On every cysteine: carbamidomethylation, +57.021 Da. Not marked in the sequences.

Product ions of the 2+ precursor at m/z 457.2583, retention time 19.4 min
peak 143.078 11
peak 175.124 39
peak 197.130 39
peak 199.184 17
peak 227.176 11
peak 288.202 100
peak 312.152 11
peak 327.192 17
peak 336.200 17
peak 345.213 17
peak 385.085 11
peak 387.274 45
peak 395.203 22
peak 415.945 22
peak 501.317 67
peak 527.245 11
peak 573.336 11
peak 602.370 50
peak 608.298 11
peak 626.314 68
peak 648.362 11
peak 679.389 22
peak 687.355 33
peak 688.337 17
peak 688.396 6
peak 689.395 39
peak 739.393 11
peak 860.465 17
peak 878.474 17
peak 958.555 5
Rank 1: (-17.03)-QLSTNVIR
Probability correct: 0.99
PTMs: cyclisation to pyroglutamate on the N-terminus; Chemical formula: C39H68N12O13; Calculated monoisotopic mass: 912.5029 Da; Precursor error: -0.9 ppm; Bonds covered: 6 of 7; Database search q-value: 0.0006; Measured neutral mass: 912.502 Da
What each peak is: 197.13 a2, 288.20 y2, 312.15 b3, 336.20 y6-H2O(2+), 387.27 y3, 501.32 y4, 527.25 b5, 602.37 y5, 608.30 b6-H2O, 626.31 b6, 689.40 y6, 739.39 b7

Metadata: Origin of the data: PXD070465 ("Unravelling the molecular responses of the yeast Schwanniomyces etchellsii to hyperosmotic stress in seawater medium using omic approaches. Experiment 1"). Conditions of this sample: organism: Schwanniomyces etchellsii; strain: CECT 11406; material: yeast cells. Protease: trypsin. The instrument was TripleTOF 6600+.